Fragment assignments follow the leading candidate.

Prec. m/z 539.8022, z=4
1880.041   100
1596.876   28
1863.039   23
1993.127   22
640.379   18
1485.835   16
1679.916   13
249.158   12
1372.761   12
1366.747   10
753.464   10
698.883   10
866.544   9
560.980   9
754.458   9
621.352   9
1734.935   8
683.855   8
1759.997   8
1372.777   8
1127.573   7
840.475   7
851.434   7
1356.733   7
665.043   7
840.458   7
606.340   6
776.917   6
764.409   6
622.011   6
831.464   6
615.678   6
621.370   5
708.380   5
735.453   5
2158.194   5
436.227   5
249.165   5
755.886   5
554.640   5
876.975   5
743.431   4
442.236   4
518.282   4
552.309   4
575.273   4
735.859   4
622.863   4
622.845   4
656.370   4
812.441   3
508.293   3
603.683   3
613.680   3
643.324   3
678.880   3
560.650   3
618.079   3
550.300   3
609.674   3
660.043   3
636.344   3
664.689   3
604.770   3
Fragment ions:
a2	249.158
GHLQ internal	436.227
y9-NH3++	550.300
y15+++	560.650
y11++	622.845
y5	640.379
y18+++	665.043
y6-H2O	735.453
y13++	743.431
y6	753.464
y15-H2O++	831.464
y15++	840.458
y7	866.544
b11	1127.573
y12	1372.761
y13	1485.835
y15	1679.916
y17-NH3	1863.039
y17	1880.041
y18	1993.127
What it could be: {"YITVGHLQAGSYLLKIDHK": "99%"}
Calculated mass: 2155.1790 Da
Precursor mass error: +0.3 ppm
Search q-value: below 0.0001
Order not fixed by the main ion series: T3-V4, G5-H6, A9-S11, K15-K19

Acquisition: The analysed material came from Chryseobacterium nematophagum. Recorded for this sample: material: culture supernatant (secreted proteins); genotype: wild type; time: overnight culture; extract: TCA precipitation. Digest: trypsin. MS/MS acquired on timsTOF HT.